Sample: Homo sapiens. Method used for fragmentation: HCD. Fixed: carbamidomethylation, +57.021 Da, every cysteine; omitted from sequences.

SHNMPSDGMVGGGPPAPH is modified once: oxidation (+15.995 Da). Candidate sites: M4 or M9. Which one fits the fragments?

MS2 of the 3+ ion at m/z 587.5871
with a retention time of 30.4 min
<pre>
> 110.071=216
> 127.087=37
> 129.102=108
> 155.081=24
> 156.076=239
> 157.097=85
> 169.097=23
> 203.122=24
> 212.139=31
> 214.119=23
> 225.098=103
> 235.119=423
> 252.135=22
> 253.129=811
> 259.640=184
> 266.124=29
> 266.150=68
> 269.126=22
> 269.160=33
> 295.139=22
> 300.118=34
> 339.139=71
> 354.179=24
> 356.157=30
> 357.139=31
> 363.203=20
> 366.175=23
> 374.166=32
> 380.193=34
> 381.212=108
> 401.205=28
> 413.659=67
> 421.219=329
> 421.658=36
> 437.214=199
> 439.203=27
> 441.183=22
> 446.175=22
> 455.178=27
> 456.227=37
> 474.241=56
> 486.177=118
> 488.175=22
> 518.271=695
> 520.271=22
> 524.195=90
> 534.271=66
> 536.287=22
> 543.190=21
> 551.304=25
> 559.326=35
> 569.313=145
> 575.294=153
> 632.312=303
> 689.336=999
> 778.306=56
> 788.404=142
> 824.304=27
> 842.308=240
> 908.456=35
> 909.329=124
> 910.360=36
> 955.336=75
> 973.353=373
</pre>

The signal assigned to b_8++ at 421.658, b_4 at 486.177 and b_8 at 842.308 is compatible with M4 and not with M9. The modification resides on M4; written in full, SHNM(ox)PSDGMVGGGPPAPH.

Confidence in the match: secure
What each peak is: [(689.336, "y_8"), (253.129, "y_2"), (518.271, "y_5"), (235.119, "y_2-H2O"), (973.353, "b_9"), (421.219, "y_4"), (632.312, "y_7"), (842.308, "b_8"), (156.076, "y_1"), (110.071, "Imm-H"), (259.640, "y_5++"), (575.294, "y_6"), (788.404, "y_9"), (486.177, "b_4"), (129.102, "internal VG-CO"), (225.098, "b_2"), (157.097, "internal VG"), (955.336, "b_9-H2O"), (339.139, "b_3"), (266.150, "internal PPA"), (778.306, "b_8-CH4SO"), (127.087, "internal GP-CO"), (421.658, "b_8++"), (300.118, "internal PSD"), (357.139, "internal PSDG"), (824.304, "b_8-H2O"), (155.081, "internal GP"), (169.097, "internal PA"), (214.119, "internal VGG"), (252.135, "internal GPP"), (269.126, "internal GGGP"), (363.203, "internal PPAP")]